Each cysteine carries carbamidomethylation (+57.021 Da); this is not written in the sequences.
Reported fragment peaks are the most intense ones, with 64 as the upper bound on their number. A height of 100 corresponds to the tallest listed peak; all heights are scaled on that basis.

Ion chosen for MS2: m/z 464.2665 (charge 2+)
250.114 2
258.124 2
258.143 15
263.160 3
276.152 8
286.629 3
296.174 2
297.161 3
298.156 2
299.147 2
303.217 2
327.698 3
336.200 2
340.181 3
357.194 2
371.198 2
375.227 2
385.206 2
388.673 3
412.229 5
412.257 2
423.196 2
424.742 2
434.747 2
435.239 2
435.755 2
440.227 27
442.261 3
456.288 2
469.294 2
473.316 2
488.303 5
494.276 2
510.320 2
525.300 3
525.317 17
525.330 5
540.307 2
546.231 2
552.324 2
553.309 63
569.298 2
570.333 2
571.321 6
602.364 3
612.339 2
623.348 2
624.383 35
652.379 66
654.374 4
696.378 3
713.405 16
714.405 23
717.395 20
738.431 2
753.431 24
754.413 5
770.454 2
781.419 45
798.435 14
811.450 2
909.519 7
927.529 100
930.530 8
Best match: GRPELVEK
Probability: 99%
Calculated monoisotopic mass: 926.5185 Da | Error: -0.1 ppm | Bond coverage: 6 of 7 | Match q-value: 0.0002 | Organism: Brucella abortus | Observed mass: 926.518 Da | Order taken from the database: P3-E4
Peak identities: 258.14 y2-H2O; 276.15 y2; 375.23 y3; 412.23 a4; 423.20 b4-NH3; 435.76 y7 2+; 440.23 b4; 488.30 y4; 525.32 a5; 553.31 b5; 624.38 a6; 652.38 b6; 714.41 y6; 753.43 a7; 781.42 b7; 927.53 p

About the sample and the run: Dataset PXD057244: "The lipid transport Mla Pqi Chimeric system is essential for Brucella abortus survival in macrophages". The biological source of the sample is Brucella abortus. Recorded for this sample: material: cell lysate; extract: Strep-tag affinity pull-down of MpcA (MagStrep XT beads). For digestion, trypsin was used. MS used: timsTOF Pro.